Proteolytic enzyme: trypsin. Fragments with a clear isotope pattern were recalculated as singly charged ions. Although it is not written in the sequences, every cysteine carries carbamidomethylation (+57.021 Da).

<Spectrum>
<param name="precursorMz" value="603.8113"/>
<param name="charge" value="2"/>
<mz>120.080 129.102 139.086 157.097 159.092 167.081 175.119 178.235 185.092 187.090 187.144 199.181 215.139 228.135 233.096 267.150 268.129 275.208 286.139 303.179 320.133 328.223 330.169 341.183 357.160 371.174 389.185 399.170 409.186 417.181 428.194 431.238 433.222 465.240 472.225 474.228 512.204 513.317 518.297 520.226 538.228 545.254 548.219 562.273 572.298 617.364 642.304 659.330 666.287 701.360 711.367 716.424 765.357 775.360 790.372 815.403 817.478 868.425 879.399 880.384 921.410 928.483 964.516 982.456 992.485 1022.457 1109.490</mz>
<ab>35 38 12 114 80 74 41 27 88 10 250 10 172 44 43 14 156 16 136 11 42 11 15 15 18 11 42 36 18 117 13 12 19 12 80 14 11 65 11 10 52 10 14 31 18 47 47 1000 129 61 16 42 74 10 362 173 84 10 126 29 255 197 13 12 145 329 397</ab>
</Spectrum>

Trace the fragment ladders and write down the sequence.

The precursor, m/z 603.8113 with charge state 2+, has neutral mass 1205.608 Da.

y series | from C-terminus | start H2O + H+ (19.018):
y1 175.119: +156.101 = R
y3 409.186: +234.067 = a gap consistent with M(+15.99) + S
y4 538.228: +129.042 = E
y5 666.287: +128.059 = Q
y6 765.357: +99.070 = V
y7 879.399: +114.042 = N
y8 992.485: +113.086 = L/I
Subtract the last y ion from the whole peptide (MH+): 214.13 = a gap consistent with L/I + T

We read the b series from the N-terminus, starting from a proton (1.007):
b2 215.139: +214.132 = a gap consistent with L/I + T
b3 328.223: +113.084 = L/I

Putting the steps together: [214.132]LNVQE[234.067]R. This is not a full sequence. L = Leu or Ile.

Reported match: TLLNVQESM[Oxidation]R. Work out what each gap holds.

- TL: calculated 214.132, observed 214.132
- SM[Oxidation]: calculated 234.067, observed 234.067
The peptide's calculated mass is 1205.607 Da.

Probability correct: 0.99
Fragment annotation: 175.119 is y1, 187.144 is a2, 215.139 is b2, 328.223 is b3, 409.186 is y3, 474.228 is y4-CH4SO, 538.228 is y4, 666.287 is y5, 701.360 is y6-CH4SO, 765.357 is y6, 815.403 is y7-CH4SO, 879.399 is y7, 928.483 is y8-CH4SO, 992.485 is y8